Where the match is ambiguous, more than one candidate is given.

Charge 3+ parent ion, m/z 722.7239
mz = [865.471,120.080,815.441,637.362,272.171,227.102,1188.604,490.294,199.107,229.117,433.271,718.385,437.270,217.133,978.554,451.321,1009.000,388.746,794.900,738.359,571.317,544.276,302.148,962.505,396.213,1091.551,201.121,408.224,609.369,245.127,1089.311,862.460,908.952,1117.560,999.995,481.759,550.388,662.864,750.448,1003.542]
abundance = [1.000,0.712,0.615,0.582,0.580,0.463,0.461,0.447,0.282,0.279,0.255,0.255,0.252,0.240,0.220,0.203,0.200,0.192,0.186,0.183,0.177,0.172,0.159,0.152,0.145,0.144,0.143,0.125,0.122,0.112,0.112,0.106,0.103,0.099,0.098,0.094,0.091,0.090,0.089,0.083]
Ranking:
#1 [+304.2071]-QGFIDLPEFPFGLEPR	almost certain
Elemental formula: C97[13C]7H153N21[15N]2O27; Calculated monoisotopic mass: 2165.1482 Da; Error: +0.8 ppm; Explained intensity: 79%; Bond coverage: 12 of 15; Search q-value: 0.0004; Measured neutral mass: 2165.150 Da
Ions assigned:
immonium F 120.080
int PE-28 199.107
int ID-28 201.121
int FP-28 217.133
int PE 227.102
int ID 229.117
int FP 245.127
y2 272.171
int PFG 302.148
y7(2+) 408.224
b1 433.271
y8(2+) 481.759
b2 490.294
int PFGLE 544.276
y5 571.317
a3 609.369
b3 637.362
y6 718.385
b4 750.448
y7 815.441
b5 865.471
y8 962.505
b6 978.554
y9 1091.551
y10 1188.604

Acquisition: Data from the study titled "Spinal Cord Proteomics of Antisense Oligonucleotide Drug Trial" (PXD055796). The sample is from Homo sapiens. Sample conditions: run type: fraction series; material: spinal cord tissue; extract: high-pH reversed-phase peptide fraction; fraction: 05. Proteolytic enzyme: trypsin. MS/MS on Orbitrap Astral, fragmentation by HCD.